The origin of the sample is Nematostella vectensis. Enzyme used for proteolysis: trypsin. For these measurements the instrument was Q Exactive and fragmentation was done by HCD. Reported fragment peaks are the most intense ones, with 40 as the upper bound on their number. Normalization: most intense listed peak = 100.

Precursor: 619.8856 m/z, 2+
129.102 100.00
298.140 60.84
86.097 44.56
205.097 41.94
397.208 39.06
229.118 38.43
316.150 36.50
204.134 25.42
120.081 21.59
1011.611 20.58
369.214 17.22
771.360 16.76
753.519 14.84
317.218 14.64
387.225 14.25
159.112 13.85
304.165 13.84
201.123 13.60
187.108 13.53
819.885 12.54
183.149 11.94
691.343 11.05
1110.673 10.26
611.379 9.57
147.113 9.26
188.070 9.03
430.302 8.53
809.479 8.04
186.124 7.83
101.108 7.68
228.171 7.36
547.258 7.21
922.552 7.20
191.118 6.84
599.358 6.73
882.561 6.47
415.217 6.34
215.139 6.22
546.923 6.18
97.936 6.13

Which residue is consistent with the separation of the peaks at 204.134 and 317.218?
Observed difference: 113.084. Matching residue: leucine or isoleucine (L/I). Residue mass: 113.084.

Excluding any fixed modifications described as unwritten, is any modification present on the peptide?
No, none.

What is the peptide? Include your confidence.
KVEEPILLLGK [confident]

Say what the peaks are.
86.10 -> immonium L/I, 101.11 -> a1, 129.10 -> y1-H2O, 147.11 -> y1, 186.12 -> y2-H2O, 187.11 -> y2-NH3, 204.13 -> y2, 228.17 -> b2, 317.22 -> y3, 430.30 -> y4, 611.38 -> precursor-NH3^2, 753.52 -> y7, 809.48 -> b7, 882.56 -> y8, 922.55 -> b8, 1011.61 -> y9, 1110.67 -> y10

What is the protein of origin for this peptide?
Small ribosomal subunit protein uS9 (NEMVEDRAFT_v1g245162, A7SGN4), residues 45 to 55.

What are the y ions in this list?
y1, y2, y3, y4, y7, y8, y9 and y10.

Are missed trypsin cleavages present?
Total missed: 1 (after K1).